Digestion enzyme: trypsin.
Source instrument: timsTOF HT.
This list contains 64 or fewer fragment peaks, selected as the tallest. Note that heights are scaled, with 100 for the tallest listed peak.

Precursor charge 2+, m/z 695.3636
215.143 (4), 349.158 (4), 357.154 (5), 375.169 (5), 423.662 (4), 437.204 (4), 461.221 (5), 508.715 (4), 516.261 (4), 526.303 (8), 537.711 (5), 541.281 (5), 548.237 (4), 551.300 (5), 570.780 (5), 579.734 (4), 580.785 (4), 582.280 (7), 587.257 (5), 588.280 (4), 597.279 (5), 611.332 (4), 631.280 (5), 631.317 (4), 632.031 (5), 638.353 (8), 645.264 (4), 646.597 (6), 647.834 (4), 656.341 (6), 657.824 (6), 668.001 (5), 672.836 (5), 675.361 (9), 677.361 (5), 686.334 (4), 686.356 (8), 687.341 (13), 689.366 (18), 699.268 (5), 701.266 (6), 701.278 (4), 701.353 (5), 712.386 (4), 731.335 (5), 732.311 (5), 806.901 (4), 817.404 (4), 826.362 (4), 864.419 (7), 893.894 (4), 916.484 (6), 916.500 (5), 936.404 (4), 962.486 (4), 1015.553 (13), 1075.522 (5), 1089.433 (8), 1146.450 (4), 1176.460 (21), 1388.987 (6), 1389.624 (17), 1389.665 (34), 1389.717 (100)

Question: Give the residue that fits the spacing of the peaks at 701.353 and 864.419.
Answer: Measured gap 163.066 versus residue mass 163.063: a match to tyrosine (Y).

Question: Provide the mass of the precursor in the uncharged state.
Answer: By the relation M = (m/z − 1.00728) × 2, M is 1388.713 Da.

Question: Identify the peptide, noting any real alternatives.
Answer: DKMVNIYPNPAK
Estimated probability: 99%
Alternative assignments: none in contention

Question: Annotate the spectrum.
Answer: 526.303: y5; 689.366: y6; 916.484: y8; 1015.553: y9; 375.169: b3; 588.280: b5; 701.353: b6; 864.419: b7; 1075.522: b9; 357.154: b3-H2O; 686.356: precursor-H2O++; 1389.717: precursor

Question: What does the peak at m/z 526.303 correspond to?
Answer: m/z 526.303 is y5: the last 5 residues (PNPAK), charge 1+.

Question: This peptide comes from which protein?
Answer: T9SS C-terminal target domain-containing protein (D1632_11810, A0A3M7L6U2), residues 645 to 656.